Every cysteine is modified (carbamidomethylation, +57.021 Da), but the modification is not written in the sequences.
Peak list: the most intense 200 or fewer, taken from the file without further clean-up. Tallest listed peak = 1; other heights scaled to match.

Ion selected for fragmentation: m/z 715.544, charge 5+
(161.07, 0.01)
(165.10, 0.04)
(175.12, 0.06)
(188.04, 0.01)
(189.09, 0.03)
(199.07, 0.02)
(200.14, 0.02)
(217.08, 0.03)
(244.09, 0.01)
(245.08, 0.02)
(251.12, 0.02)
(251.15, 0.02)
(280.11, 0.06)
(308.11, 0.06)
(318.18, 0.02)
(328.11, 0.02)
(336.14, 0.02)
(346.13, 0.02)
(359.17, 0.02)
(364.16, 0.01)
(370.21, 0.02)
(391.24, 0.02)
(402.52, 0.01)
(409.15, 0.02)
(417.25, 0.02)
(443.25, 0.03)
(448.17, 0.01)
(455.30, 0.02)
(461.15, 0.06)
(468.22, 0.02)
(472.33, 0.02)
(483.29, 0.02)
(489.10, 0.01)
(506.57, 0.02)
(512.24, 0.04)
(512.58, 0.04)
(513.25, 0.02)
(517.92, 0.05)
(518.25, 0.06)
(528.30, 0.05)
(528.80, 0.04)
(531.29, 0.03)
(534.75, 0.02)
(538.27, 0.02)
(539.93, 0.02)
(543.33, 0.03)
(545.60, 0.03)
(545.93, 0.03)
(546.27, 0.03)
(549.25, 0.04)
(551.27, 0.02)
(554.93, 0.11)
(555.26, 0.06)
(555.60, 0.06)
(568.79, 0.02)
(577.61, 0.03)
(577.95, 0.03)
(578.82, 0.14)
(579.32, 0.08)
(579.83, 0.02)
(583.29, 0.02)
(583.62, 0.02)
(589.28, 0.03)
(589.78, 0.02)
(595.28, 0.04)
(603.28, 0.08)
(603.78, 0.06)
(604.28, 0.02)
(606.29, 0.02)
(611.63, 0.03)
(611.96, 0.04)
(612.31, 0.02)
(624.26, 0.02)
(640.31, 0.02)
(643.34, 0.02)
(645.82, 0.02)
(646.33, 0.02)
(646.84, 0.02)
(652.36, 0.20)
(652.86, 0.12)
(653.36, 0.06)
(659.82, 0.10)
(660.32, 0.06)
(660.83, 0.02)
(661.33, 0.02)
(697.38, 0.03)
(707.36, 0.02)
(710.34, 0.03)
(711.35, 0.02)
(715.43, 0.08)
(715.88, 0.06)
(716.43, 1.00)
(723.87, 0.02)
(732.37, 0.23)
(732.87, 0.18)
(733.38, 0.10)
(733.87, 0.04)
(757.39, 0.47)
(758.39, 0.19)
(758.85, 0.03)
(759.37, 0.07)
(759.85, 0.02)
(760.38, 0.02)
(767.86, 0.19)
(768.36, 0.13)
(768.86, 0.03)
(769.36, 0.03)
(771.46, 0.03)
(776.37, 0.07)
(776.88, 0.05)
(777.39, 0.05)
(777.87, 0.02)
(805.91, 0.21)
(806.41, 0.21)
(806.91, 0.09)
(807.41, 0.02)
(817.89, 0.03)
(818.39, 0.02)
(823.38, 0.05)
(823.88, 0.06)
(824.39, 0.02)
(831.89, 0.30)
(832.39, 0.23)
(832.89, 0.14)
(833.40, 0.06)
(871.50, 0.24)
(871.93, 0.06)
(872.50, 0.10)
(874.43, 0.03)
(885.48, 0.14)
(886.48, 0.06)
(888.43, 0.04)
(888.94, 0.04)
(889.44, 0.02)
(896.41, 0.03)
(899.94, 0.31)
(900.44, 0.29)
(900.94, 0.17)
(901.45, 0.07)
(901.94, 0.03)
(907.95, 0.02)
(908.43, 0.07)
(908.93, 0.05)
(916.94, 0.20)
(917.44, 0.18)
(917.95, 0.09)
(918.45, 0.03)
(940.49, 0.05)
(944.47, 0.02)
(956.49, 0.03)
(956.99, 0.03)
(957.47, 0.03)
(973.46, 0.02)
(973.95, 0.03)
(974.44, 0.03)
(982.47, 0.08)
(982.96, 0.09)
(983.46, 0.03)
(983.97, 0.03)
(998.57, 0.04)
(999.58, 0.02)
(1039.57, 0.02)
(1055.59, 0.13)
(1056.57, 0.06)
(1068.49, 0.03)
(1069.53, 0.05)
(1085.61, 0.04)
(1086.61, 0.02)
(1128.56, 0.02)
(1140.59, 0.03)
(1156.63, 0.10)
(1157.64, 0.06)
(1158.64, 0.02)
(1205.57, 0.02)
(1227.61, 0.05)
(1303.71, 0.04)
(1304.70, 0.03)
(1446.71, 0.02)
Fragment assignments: [(175.12, "y1"), (531.29, "y4"), (757.39, "y6"), (885.48, "y7"), (443.25, "y7^2"), (998.57, "y8"), (1055.59, "y9"), (528.30, "y9^2"), (1156.63, "y10"), (578.82, "y10^2"), (1303.71, "y11"), (652.36, "y11^2"), (732.37, "y12^2"), (805.91, "y13^2"), (899.94, "y15^2"), (956.49, "y16^2"), (1128.56, "y19^2"), (640.31, "b6"), (1068.49, "b9"), (534.75, "b9^2"), (603.28, "b10^2"), (402.52, "b10^3"), (659.82, "b11^2"), (710.34, "b12^2"), (767.86, "b13^2"), (512.24, "b13^3"), (831.89, "b14^2"), (554.93, "b14^3"), (888.43, "b15^2"), (916.94, "b16^2"), (611.63, "b16^3"), (982.47, "b17^2"), (1446.71, "y12-17"), (723.87, "y12-17^2"), (758.85, "b13-18^2"), (823.38, "b14-17^2"), (907.95, "b16-18^2"), (908.43, "b16-17^2"), (973.46, "b17-18^2"), (189.09, "ST internal"), (244.09, "DQ internal"), (251.15, "HI internal"), (280.11, "FC-28 internal"), (308.11, "FC internal"), (336.14, "GMF internal"), (409.15, "CFT internal"), (512.58, "b13^3 13C"), (528.80, "y9^2 13C"), (555.26, "b14^3 13C"), (555.60, "b14^3 13C2"), (579.32, "y10^2 13C"), (579.83, "y10^2 13C2"), (603.78, "b10^2 13C"), (604.28, "b10^2 13C2"), (652.86, "y11^2 13C"), (653.36, "y11^2 13C2"), (660.32, "b11^2 13C"), (660.83, "b11^2 13C2"), (661.33, "b11^2 13C3"), (732.87, "y12^2 13C"), (733.38, "y12^2 13C2"), (733.87, "y12^2 13C3"), (758.39, "y6 13C"), (768.36, "b13^2 13C"), (768.86, "b13^2 13C2"), (769.36, "b13^2 13C3"), (806.41, "y13^2 13C"), (806.91, "y13^2 13C2"), (807.41, "y13^2 13C3"), (823.88, "b14-17^2 13C"), (832.39, "b14^2 13C"), (832.89, "b14^2 13C2"), (833.40, "b14^2 13C3"), (886.48, "y7 13C"), (888.94, "b15^2 13C"), (889.44, "b15^2 13C2"), (900.44, "y15^2 13C"), (900.94, "y15^2 13C2"), (901.45, "y15^2 13C3"), (908.93, "b16-17^2 13C"), (917.44, "b16^2 13C"), (917.95, "b16^2 13C2"), (918.45, "b16^2 13C3"), (956.99, "y16^2 13C"), (973.95, "b17-18^2 13C"), (974.44, "b17-18^2 13C2"), (982.96, "b17^2 13C"), (983.46, "b17^2 13C2"), (1157.64, "y10 13C"), (1158.64, "y10 13C2")]
Sequences that fit:
* KEGSTHNWQHITDQIGMFCFTGLKPEQVER [confident]
Mods: only the fixed ones
Matched intensity: 66%
Bond coverage: 19 of 29
Species: Homo sapiens
Measured neutral mass: 3572.684 Da
Order not shown by the fragments: K1-H6, N7-Q9, P25-E26, Q27-E29

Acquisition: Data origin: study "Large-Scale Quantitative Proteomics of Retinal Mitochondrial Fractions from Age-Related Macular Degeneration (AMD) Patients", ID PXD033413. Taxonomy: Homo sapiens. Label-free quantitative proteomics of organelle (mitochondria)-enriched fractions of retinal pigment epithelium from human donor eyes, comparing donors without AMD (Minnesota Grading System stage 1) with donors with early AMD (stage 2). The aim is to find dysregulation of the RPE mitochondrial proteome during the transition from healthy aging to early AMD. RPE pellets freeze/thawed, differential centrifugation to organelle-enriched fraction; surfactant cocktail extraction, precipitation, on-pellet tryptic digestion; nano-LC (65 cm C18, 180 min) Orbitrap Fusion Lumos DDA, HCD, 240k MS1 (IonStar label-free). The sample: material: retinal pigment epithelium, organelle-enriched fraction; clinical group: early AMD (Minnesota Grading System stage 2). Proteolytic enzyme: trypsin. Mass spectrometer used: Orbitrap Fusion Lumos.